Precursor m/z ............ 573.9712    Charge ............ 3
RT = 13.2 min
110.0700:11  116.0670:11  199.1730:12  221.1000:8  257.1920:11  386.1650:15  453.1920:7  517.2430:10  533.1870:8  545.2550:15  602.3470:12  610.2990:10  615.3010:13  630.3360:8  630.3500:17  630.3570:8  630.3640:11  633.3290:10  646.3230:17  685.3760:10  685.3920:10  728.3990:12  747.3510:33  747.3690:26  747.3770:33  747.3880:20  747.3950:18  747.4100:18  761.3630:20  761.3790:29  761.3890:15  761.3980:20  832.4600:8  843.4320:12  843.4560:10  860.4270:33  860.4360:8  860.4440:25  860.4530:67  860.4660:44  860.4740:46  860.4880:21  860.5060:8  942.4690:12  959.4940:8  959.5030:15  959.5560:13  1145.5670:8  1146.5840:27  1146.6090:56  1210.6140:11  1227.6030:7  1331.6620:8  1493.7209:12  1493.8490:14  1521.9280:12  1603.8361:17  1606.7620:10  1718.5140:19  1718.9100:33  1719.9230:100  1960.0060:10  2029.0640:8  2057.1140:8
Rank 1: LIHEHMVITDRIEN
How sure: 99%
Formula: C74H122N22O23S
Explained intensity: 20%
Backbone bonds with an ion: 8 of 13
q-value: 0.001
Source protein: Integral membrane protein 2B (ITM2B, Q9Y287)
Residues: 198-211
Observed mass: 1718.892 Da
Fragment assignments:
110.07  H immonium
199.17  a2
602.35  a5
630.34  b5
646.32  y5
747.37  y6
761.38  b6
832.46  a7
843.43  y7-NH3
860.44  b7
942.47  y8-NH3
959.50  y8
1210.61  y10-NH3
1227.60  y10
1493.72  y12
1606.76  y13

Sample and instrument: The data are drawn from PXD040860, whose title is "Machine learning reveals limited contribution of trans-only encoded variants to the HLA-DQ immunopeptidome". The biological material was derived from Homo sapiens. Sample details: run type: fraction series; strain: IHW09075; material: HLA-homozygous B lymphoblastoid cells; medium: RPMI with 15% fetal bovine serum and sodium pyruvate; extract: HLA-DQ-bound peptides (SPVL3 antibody affinity eluate); fraction: RP-HPLC fraction 19. Keep in mind that nobody digested this sample with a protease before measuring it. The instrument was TripleTOF 5600.